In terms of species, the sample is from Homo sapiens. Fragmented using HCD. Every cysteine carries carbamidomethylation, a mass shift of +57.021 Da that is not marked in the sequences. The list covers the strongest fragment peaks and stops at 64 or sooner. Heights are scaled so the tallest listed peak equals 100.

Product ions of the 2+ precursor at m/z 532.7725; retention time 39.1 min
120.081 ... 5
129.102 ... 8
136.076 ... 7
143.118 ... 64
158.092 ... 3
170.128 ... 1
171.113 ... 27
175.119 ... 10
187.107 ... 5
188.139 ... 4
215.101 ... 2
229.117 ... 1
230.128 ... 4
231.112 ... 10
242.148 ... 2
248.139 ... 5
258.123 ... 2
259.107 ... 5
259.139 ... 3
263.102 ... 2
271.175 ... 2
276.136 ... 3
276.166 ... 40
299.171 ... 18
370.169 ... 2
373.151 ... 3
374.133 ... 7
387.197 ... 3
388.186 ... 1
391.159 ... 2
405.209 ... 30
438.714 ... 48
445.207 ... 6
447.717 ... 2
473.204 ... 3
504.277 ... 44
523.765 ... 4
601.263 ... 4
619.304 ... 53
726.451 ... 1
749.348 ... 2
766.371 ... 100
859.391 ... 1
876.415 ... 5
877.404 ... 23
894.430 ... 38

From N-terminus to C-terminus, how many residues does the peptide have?
Residues: 9.

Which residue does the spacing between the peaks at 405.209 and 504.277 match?
For a gap of 99.068, the match is valine (V), with residue mass 99.068.

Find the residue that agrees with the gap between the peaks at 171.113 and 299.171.
That is a gap of 128.058, so it matches glutamine (Q) (residue mass 128.059).

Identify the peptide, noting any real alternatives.
* GLQFDVETR: 99%

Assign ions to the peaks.
175.119 [y1] | 276.166 [y2] | 405.209 [y3] | 504.277 [y4] | 619.304 [y5] | 766.371 [y6] | 894.430 [y7] | 447.717 [y7(2+)] | 171.113 [b2] | 299.171 [b3] | 158.092 [y1-17] | 259.139 [y2-17] | 387.197 [y3-18] | 388.186 [y3-17] | 749.348 [y6-17] | 876.415 [y7-18] | 877.404 [y7-17] | 438.714 [y7-18(2+)] | 143.118 [a2] | 271.175 [a3] | 523.765 [precursor-18(2+)] | 187.107 [internal DV-28] | 215.101 [internal DV] | 229.117 [internal VE] | 242.148 [internal LQ] | 248.139 [internal QF-28] | 263.102 [internal FD] | 276.136 [internal QF] | 391.159 [internal QFD] | 120.081 [Imm-F]

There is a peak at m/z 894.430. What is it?
Identity of m/z 894.430: y7 - the last 7 residues (QFDVETR), charge 1+.